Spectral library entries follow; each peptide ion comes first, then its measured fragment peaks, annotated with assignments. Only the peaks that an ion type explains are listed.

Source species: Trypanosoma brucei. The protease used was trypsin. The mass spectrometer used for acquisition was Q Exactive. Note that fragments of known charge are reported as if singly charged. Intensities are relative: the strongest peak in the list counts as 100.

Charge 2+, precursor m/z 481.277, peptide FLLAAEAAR
102.055 4 Imm-E
112.087 3 Imm-R-17
120.081 100 Imm-F
157.134 4 LA-28 internal
175.119 36 y1
185.129 6 LA internal
199.180 8 LL-28 internal
227.175 5 LL internal
233.165 56 a2
261.160 31 b2
317.194 5 y3
374.244 5 b3
446.238 5 y4
517.272 26 y5
588.308 52 y6
701.395 93 y7
Reliability: 0.99

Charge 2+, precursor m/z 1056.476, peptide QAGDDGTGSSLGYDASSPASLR
136.076 2 Imm-Y
159.077 2 GT internal
175.120 18 y1
288.204 5 y2
331.127 2 DGTG internal
355.127 6 b4-17
375.236 14 y3
470.154 11 b5-17
527.172 8 b6-17
543.326 62 y5
628.226 19 b7-17
630.358 31 y6
685.245 6 b8-17
717.389 41 y7
772.277 6 b9-17
788.428 45 y8
903.455 74 y9
1048.500 2 y10-18
1066.514 20 y10
1123.541 100 y11
1236.629 17 y12
1323.648 11 y13
1410.688 4 y14
1467.712 10 y15
Reliability: 0.99